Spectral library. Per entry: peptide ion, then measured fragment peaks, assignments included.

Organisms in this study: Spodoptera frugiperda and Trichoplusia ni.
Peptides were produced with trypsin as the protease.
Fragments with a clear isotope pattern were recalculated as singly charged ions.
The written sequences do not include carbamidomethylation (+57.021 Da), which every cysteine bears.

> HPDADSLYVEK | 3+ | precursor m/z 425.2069
136.076 : 1000 (Imm-Y)
538.289 : 983 (y(4))
276.156 : 753 (y(2))
258.145 : 745 (y(2)-18)
147.113 : 636 (y(1))
268.130 : 610
623.236 : 544 (b(6))
235.144 : 517 (int(YV-28))
129.102 : 510 (y(1)-18)
605.233 : 504 (b(6)-18)
375.224 : 465 (y(3))
621.303 : 422
175.119 : 415
187.108 : 377
332.137 : 356 (b(3)-18)
235.118 : 351 (b(2))
296.125 : 324
130.086 : 320 (y(1)-17)
399.151 : 304 (int(PDAD))
571.321 : 303
288.204 : 284
518.201 : 283 (b(5)-18)
263.138 : 280 (int(YV))
736.340 : 268
735.350 : 261
581.270 : 258
536.210 : 257 (b(5))
201.124 : 252 (int(SL))
635.318 : 251
859.426 : 243
403.229 : 239
624.251 : 238
250.191 : 225
718.321 : 213 (b(7)-18)
240.135 : 212
421.186 : 207 (b(4))
580.758 : 180
178.234 : 178
830.433 : 166
147.414 : 140
417.249 : 129
213.086 : 114 (int(PD))
234.135 : 108
587.221 : 107
372.161 : 107
228.135 : 106
719.313 : 103
350.147 : 96 (b(3))
215.139 : 94
197.129 : 89
577.233 : 86
215.104 : 85
167.082 : 84
183.113 : 81 (int(SL-18))
173.128 : 80 (int(SL-28))
460.278 : 80
1086.193 : 73
141.066 : 72
207.112 : 72
708.330 : 69
618.381 : 69
178.406 : 66
365.213 : 65
226.118 : 65
Confidence: almost certain

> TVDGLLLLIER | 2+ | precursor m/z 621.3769
1041.634 : 1000 (y(9))
173.129 : 520 (a(2))
756.496 : 307 (y(6))
926.603 : 229 (y(8))
643.416 : 198 (y(5))
201.124 : 122 (b(2))
417.246 : 75 (y(3))
530.330 : 72 (y(4))
230.114 : 71
175.118 : 63 (y(1))
913.459 : 57
1023.627 : 47 (y(9)-18)
869.587 : 37 (y(7))
316.151 : 30 (b(3))
248.181 : 24
468.256 : 22
243.135 : 19 (int(IE))
1024.310 : 18
727.720 : 18
734.279 : 17
120.080 : 17
369.179 : 17
313.107 : 16
211.038 : 16
274.098 : 16
128.204 : 12
Confidence: almost certain

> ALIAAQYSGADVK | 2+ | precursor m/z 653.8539
1009.497 : 1000 (y(10))
185.128 : 689 (b(2))
938.460 : 562 (y(9))
739.362 : 441 (y(7))
157.134 : 386 (a(2))
361.026 : 302
576.303 : 294 (y(6))
298.213 : 276 (b(3))
359.028 : 261
178.232 : 259
850.396 : 256 (y(8)-17)
867.419 : 224 (y(8))
147.397 : 203
369.248 : 197 (b(4))
1122.569 : 179 (y(11))
327.204 : 98
147.113 : 84 (y(1))
489.266 : 84 (y(5))
246.180 : 83 (y(2))
849.419 : 80 (y(8)-18)
494.194 : 67
147.390 : 66
221.085 : 64
256.166 : 62 (int(IAA))
580.454 : 62
797.683 : 58
357.069 : 54
547.451 : 52
687.383 : 52
149.045 : 49
304.250 : 48
371.261 : 48
167.056 : 42
163.128 : 39
Confidence: almost certain

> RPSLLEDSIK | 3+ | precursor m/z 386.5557
454.277 : 1000 (b(4))
426.283 : 992 (a(4))
120.081 : 639
591.300 : 492 (y(5))
341.194 : 438 (b(3))
147.113 : 374 (y(1))
310.176 : 328
462.257 : 240 (y(4))
573.287 : 217 (y(5)-18)
254.161 : 212 (b(2))
347.229 : 204 (y(3))
496.277 : 195
704.385 : 187 (y(6))
129.102 : 184 (y(1)-18)
323.182 : 176 (b(3)-18)
607.310 : 172
165.102 : 162
332.110 : 160 (int(EDS))
314.099 : 156 (int(EDS-18))
130.087 : 154 (y(1)-17)
539.366 : 143 (a(5))
567.362 : 139 (b(5))
136.076 : 135
173.129 : 106 (int(SL-28))
260.197 : 98 (y(2))
244.166 : 89
300.174 : 83
658.425 : 81
231.113 : 71
409.252 : 64
624.338 : 60
657.426 : 56
201.124 : 55 (int(SL))
245.076 : 54 (int(ED))
276.136 : 53
313.198 : 52 (a(3))
427.182 : 52
299.173 : 51
186.088 : 51
178.236 : 48
243.134 : 47 (int(LE))
381.178 : 46
408.272 : 46
159.113 : 42
227.066 : 41 (int(ED-18))
606.323 : 38
424.268 : 38
436.267 : 38 (b(4)-18)
242.081 : 35
157.108 : 33
445.187 : 31
215.139 : 31 (int(LE-28))
399.187 : 30
396.274 : 30
656.415 : 19
195.113 : 19
175.120 : 17
187.107 : 17
203.067 : 16 (int(DS))
559.315 : 16
216.096 : 16
512.271 : 14
229.119 : 13
143.118 : 13
Confidence: almost certain

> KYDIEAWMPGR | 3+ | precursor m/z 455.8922
329.193 : 1000 (y(3))
1166.581 : 479
159.092 : 387 (Imm-W)
460.234 : 364 (y(4))
175.119 : 221 (y(1))
720.357 : 213 (b(6))
1051.554 : 206
1279.670 : 165
541.335 : 153
646.309 : 146 (y(5))
165.100 : 116 (y(3)^2)
906.434 : 109 (b(7))
468.768 : 84
312.167 : 83 (y(3)-17)
649.323 : 79 (b(5))
129.102 : 78
120.080 : 75
130.065 : 71
178.211 : 70
187.086 : 69
513.341 : 62
520.278 : 61 (b(4))
428.247 : 58
878.448 : 57 (a(7))
634.357 : 38
232.140 : 35 (y(2))
717.358 : 35 (y(6))
407.193 : 31 (b(3))
429.197 : 29 (int(DIEA))
329.149 : 29
387.272 : 27
239.163 : 27
888.433 : 26 (b(7)-18)
617.368 : 26
258.125 : 26 (int(AW))
574.787 : 26
492.283 : 22 (a(4))
560.923 : 22
246.893 : 22
215.113 : 22 (y(2)-17)
994.495 : 21
387.164 : 20 (int(EAW))
675.332 : 19
217.562 : 19
159.079 : 18
358.161 : 18 (int(DIE))
290.136 : 18
371.754 : 18
271.658 : 17
229.119 : 17 (int(DI))
Confidence: almost certain